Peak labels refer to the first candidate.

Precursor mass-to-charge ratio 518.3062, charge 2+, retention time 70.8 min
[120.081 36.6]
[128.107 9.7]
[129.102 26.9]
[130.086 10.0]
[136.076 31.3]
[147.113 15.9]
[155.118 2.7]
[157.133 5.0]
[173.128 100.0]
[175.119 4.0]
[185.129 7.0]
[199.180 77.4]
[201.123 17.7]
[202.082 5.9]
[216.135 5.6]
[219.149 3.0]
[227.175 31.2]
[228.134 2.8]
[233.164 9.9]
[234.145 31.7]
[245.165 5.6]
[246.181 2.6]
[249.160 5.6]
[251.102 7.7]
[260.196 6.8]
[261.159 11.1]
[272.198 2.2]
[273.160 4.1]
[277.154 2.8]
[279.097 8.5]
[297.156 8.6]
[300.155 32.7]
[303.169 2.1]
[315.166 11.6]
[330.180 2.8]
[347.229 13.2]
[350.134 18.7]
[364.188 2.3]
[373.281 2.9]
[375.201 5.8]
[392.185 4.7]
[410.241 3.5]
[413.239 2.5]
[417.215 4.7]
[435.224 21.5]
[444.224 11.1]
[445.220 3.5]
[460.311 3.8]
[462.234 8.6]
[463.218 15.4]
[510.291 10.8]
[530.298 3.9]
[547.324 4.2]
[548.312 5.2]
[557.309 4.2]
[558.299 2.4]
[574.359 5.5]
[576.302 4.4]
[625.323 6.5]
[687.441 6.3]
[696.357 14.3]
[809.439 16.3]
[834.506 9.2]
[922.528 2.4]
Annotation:
y1 147.113
y2 234.145
y3 347.229
y4 510.291
y5 625.323
y6 696.357
y7 809.439
y8 922.528
b2 227.175
y1-H2O 129.102
y1-NH3 130.086
y2-H2O 216.135
a2 199.180
internal LAD 300.155
internal ADY 350.134
internal YIS 364.188
internal DYI 392.185
internal LLAD 413.239
internal LADY 463.218
Imm-Y 136.076
Candidate: LLLADYISK
P(correct): 99%
Modifications: none
Error: -3.2 ppm
Intensity explained: 48%
Protein: Uncharacterized protein (TDE_1128, Q73NM4)
Protein positions: 60-68
Organism: Treponema denticola
Precursor neutral mass: 1034.598 Da

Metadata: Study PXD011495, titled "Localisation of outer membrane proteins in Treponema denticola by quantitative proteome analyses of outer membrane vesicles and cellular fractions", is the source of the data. Source species: Treponema denticola ATCC 35405. Sample conditions: strain: ATCC 35405. For digestion, trypsin was used. The measurements were made on Q Exactive.